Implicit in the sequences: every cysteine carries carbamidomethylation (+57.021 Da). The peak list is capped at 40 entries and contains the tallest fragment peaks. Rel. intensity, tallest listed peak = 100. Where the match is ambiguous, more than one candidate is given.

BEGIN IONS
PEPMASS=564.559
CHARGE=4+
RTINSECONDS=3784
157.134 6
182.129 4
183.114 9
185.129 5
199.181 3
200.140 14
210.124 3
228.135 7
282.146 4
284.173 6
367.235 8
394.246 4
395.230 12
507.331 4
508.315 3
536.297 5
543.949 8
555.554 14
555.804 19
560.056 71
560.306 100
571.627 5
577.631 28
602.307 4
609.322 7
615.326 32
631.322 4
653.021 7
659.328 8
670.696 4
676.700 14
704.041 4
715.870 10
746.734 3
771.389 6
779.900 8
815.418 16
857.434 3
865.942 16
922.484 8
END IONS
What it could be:
#1 QVALLTAQINHLQGHFAEHK, 99%
Calculated mass: 2254.1971 Da; Share of listed intensity explained: 83%; Backbone bonds with an ion: 11 of 19; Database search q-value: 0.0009; Taxon: Escherichia coli; Precursor neutral mass: 2254.207 Da
Marked peaks: 157.134 int AL-CO, 185.129 int AL, 200.140 a2, 210.124 b2-H2O, 228.135 b2, 282.146 b3-NH3, 284.173 y2, 394.246 b4-H2O, 395.230 b4-NH3, 507.331 b5-H2O, 508.315 b5-NH3, 543.949 y14+++, 560.056 precursor-H2O++++, 560.306 precursor-NH3++++, 577.631 y15+++, 602.307 y10++, 615.326 y16+++, 631.322 y5, 653.021 y17+++, 659.328 y11++, 676.700 y18+++, 715.870 y12++, 771.389 y13-NH3++, 779.900 y13++, 815.418 y14++, 857.434 y15-NH3++, 865.942 y15++, 922.484 y16++

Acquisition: Organism(s): Escherichia coli. Experimental condition: fraction: peptide SEC fraction 7. The sample was digested using trypsin. MS/MS on Orbitrap Fusion Lumos, fragmentation by HCD.